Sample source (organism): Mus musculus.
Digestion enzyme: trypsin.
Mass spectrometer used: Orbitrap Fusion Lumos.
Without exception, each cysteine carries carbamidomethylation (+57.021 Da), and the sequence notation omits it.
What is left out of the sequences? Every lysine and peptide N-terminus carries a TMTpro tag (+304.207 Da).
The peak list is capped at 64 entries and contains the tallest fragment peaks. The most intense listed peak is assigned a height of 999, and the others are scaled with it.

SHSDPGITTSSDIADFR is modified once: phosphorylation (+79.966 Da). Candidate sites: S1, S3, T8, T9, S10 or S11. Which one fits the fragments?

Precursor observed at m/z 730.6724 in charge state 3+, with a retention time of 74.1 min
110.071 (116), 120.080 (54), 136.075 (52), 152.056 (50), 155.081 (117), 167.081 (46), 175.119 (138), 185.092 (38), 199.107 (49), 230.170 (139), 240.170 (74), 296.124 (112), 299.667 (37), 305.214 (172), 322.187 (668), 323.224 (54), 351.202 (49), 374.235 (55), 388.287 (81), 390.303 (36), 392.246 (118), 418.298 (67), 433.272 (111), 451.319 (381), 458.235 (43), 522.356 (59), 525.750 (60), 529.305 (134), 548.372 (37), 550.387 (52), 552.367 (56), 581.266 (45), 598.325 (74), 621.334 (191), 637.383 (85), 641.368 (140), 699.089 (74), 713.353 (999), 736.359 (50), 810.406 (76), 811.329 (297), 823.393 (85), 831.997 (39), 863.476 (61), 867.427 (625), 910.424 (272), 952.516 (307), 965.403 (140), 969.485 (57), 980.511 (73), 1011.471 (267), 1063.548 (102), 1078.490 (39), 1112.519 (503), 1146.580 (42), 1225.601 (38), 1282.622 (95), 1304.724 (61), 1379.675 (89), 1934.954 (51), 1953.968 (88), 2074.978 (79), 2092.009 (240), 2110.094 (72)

The site of modification is S3; the peptide is SHS[+79.9663]DPGITTSSDIADFR. The observation of b1 at 392.246 and b2 at 529.305 is consistent with S3 and inconsistent with S1. b4 at 811.329, b6 at 965.403 and y10 at 1112.519 can be matched with the modification on S3, but not with it on T8. Modification at S3 explains b4 at 811.329, y9 at 1011.471 and y10 at 1112.519; modification at T9 does not.

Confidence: confident, 99%
Annotation: 110.07 Imm-H, 120.08 Imm-F, 155.08 int(PG), 175.12 y1, 299.67 b3-H3PO4 2+, 305.21 cleaved tag, 322.19 y2, 392.25 b1, 529.31 b2, 581.27 b8-H2O 2+, 598.33 b3-H3PO4, 621.33 y5, 713.35 b4-H3PO4, 736.36 y6, 810.41 b5-H3PO4, 811.33 b4, 823.39 y7, 867.43 b6-H3PO4, 910.42 y8, 965.40 b6, 980.51 b7-H3PO4, 1011.47 y9, 1078.49 b7, 1112.52 y10, 1225.60 y11, 1282.62 y12, 1379.68 y13